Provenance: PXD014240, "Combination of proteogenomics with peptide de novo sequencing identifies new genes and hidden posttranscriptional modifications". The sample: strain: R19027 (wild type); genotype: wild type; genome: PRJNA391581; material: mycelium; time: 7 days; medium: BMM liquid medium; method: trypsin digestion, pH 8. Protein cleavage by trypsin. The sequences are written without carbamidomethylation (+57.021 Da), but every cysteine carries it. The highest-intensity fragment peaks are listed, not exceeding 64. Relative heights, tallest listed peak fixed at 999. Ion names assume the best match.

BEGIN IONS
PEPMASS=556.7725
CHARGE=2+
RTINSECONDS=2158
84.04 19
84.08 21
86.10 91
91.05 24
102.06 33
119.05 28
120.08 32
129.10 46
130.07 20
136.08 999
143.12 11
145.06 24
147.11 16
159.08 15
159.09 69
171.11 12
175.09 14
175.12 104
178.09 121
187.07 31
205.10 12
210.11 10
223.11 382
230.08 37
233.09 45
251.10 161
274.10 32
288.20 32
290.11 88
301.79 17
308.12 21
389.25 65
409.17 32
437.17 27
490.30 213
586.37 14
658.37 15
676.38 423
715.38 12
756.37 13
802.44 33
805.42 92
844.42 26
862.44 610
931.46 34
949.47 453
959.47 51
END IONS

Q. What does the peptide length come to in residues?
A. Residues: 9.

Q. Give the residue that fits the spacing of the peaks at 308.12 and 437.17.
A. Peak-to-peak difference 129.05; matches glutamate (E), residue mass 129.04.

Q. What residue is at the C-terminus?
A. R, arginine.

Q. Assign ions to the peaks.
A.
  84.04 imm(E-H2O)
  86.10 imm(L/I)
  102.06 imm(E)
  136.08 imm(Y)
  145.06 internal SG
  159.08 internal GE-CO
  159.09 imm(W)
  175.12 y_1
  187.07 internal GE
  223.11 a_2
  233.09 b_2-H2O
  251.10 b_2
  274.10 internal SGE
  288.20 y_2
  290.11 b_3-H2O
  308.12 b_3
  389.25 y_3
  409.17 a_4
  437.17 b_4
  490.30 y_4
  658.37 y_5-H2O
  676.38 y_5
  805.42 y_6
  844.42 y_7-H2O
  862.44 y_7
  931.46 y_8-H2O
  949.47 y_8

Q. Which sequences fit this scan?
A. YSGEWTTLR
Match confidence: 99%
Other contenders: none found